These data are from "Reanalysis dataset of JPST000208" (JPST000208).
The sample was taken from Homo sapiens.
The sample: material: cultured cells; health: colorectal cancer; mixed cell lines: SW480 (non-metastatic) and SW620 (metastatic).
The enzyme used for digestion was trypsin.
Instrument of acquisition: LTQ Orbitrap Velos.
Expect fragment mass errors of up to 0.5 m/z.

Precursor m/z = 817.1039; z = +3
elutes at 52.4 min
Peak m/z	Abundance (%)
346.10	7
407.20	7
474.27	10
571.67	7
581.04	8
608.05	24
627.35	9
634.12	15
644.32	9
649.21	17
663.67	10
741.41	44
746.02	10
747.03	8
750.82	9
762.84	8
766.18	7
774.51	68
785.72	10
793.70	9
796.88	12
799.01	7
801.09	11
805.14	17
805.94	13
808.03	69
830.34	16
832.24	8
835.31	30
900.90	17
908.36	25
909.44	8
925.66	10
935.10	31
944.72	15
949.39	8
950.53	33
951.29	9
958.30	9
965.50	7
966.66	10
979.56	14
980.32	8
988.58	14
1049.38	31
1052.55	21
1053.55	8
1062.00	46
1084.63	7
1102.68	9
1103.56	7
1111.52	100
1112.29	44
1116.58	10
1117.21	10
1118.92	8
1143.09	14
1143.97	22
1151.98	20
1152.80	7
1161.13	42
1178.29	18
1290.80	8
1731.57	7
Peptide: KVVFC[+57.0215]PVKEALEVDWSSEKAK
Assignment confidence: near certain, 99%
Mods: carbamidomethylation on C5; Theoretical neutral mass: 2448.2723 Da; Mass error: +7.2 ppm; Intensity explained: 64%; Cleavages seen: 14 of 20; Protein match: SUMO-activating enzyme subunit 1 (SAE1, Q9UBE0); Position in protein: 210-230; Order taken from the database: P6-V7, E9-E12, S17-E18, A20-K21
Annotated peaks: 1111.52 [y19++], 808.03 [b14++], 774.51 [y20+++], 1062.00 [y18++], 741.41 [y19+++ or b13-H2O++], 1161.13 [y20++], 950.53 [y8], 1049.38 [y9], 835.31 [y7], 908.36 [y16++], 1052.55 [b18++], 1151.98 [b20++ or y20-H2O++], 649.21 [y6], 900.90 [b15++], 830.34 [b7], 944.72 [b16++], 634.12 [b5], 979.56 [y17-H2O++ or b17-NH3++], 988.58 [y17++], 1143.09 [b20-H2O++], 474.27 [b4], 1116.58 [b19++], 1102.68 [y19-H2O++], 958.30 [b8], 750.82 [b13++], 627.35 [b11-H2O++], 346.10 [y3], 799.01 [b14-H2O++]